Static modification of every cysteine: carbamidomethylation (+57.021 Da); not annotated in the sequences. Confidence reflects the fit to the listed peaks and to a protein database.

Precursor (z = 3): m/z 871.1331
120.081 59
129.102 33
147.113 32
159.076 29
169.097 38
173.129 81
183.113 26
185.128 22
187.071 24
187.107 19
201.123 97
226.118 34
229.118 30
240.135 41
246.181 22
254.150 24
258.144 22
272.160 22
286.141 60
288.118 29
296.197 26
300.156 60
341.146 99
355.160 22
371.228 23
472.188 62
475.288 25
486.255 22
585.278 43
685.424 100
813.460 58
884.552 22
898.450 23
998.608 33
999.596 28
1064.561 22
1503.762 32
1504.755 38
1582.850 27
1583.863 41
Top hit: LSLGDLDALMPQDMINAKPISAAVK
Match confidence: 90%
Formula: C114H195N29O36S2 | Calculated mass: 2610.3761 Da | Error: +0.5 ppm | Share of listed intensity explained: 58% | From protein: DNA-directed RNA polymerase subunit beta (rpoB, B4EYU9) | Stretches of unproven order: L1-S2, L3-G4, L6-M10, P11-N16, A17-K18, P19-I20, S21-A23
Assigned peaks:
120.081 59 ?
129.102 33 y1-H2O
147.113 32 y1
159.076 29 ?
169.097 38 ?
173.129 81 a2
183.113 26 b2-H2O
185.128 22 ?
187.071 24 ?
187.107 19 ?
201.123 97 b2
226.118 34 ?
229.118 30 ?
240.135 41 ?
246.181 22 y2
254.150 24 internal-ISA-H2O
258.144 22 ?
272.160 22 internal-ISA
286.141 60 internal-LGD
288.118 29 ?
296.197 26 b3-H2O
300.156 60 internal-LDA
341.146 99 internal-PQD
355.160 22 ?
371.228 23 b4
472.188 62 internal-MPQD
475.288 25 y5
486.255 22 b5
585.278 43 ?
685.424 100 y7
813.460 58 ?
884.552 22 y9
898.450 23 ?
998.608 33 ?
999.596 28 ?
1064.561 22 ?
1503.762 32 ?
1504.755 38 ?
1582.850 27 y15
1583.863 41 y15 M+1
Another precursor seems to contribute: VSAEMGLTVFAPENVNHPLWIER [z=3] - b2 187.11; b3 258.14; y6 813.46; y8 1064.56; y12 1503.76

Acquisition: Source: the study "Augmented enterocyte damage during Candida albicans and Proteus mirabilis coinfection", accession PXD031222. The study's record names Candida albicans and Proteus mirabilis HI4320. Conditions of this sample: strain: HI4320; medium: KBM cell culture medium; treatment: none (unconditioned medium); time: 5 h. The digesting enzyme was trypsin. These spectra were measured on Q Exactive HF.